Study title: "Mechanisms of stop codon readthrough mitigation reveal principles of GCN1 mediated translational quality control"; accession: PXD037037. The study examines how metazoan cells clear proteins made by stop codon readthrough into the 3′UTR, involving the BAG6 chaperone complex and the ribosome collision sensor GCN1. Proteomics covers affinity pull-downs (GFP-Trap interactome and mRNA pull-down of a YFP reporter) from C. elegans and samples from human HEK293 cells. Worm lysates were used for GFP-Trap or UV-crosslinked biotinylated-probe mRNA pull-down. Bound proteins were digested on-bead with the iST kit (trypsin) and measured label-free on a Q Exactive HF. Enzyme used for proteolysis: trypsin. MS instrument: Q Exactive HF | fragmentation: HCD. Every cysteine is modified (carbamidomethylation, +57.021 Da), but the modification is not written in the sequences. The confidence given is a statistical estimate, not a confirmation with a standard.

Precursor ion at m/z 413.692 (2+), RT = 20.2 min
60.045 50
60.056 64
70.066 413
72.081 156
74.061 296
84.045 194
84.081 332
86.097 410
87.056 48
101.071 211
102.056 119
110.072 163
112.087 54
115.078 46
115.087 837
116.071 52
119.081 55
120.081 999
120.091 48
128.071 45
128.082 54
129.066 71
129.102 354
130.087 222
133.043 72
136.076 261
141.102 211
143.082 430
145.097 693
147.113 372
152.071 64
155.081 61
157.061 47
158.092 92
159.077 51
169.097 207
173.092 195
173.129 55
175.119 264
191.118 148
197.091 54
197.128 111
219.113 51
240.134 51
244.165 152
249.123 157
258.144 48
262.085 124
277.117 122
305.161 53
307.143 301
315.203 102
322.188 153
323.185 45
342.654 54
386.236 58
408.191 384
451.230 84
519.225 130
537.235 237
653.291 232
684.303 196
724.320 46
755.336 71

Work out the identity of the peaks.
74.061 is T immonium | 84.045 is E-H2O immonium | 84.081 is K-NH3 immonium | 102.056 is E immonium | 115.087 is a2 | 120.081 is F immonium | 129.102 is y1-H2O | 130.087 is y1-NH3 | 133.043 is C(cam) immonium | 143.082 is b2 | 147.113 is y1 | 307.143 is y2 | 342.654 is y5(2+) | 408.191 is y3 | 519.225 is y4-H2O | 537.235 is y4 | 684.303 is y5 | 755.336 is y6

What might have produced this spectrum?
AAFETCK [0.99]

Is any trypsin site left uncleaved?
The peptide contains none.